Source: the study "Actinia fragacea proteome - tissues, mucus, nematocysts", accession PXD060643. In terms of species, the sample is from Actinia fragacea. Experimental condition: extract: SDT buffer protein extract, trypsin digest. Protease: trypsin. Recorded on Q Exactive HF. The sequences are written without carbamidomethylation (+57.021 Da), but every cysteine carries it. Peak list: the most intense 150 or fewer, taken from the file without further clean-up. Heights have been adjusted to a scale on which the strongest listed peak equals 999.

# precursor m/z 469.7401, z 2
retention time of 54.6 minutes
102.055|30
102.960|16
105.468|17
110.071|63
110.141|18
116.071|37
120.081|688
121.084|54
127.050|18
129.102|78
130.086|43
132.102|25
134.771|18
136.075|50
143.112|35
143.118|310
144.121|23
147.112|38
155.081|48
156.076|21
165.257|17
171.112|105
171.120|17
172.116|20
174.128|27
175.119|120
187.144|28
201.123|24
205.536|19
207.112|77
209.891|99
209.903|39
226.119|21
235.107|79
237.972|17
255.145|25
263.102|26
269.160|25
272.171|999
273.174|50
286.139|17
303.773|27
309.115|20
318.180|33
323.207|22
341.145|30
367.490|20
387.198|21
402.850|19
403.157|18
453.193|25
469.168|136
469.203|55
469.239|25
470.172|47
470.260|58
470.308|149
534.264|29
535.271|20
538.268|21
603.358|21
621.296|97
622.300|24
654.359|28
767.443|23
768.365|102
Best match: GLFSFDPR
Match probability: 99%
Modifications: none; Molecular formula: C44H63N11O12; Mass error: -0.1 ppm; Explained intensity: 64%; Backbone bonds with an ion: 6 of 7; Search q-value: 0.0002; Measured neutral mass: 937.466 Da; Order taken from the database: G1-L2
Peak labels:
272.171,y2
120.081,imm F
143.118,a2
175.119,y1
171.112,b2
768.365,y6
621.296,y5
235.107,internal-FS
207.112,internal-FS-CO
121.084,imm F iso1
273.174,y2 iso1
318.180,b3
534.264,y4
263.102,internal-FD
255.145,y2-NH3
622.300,y5 iso1
144.121,a2 iso1
387.198,y3
172.116,b2 iso1
535.271,y4 iso1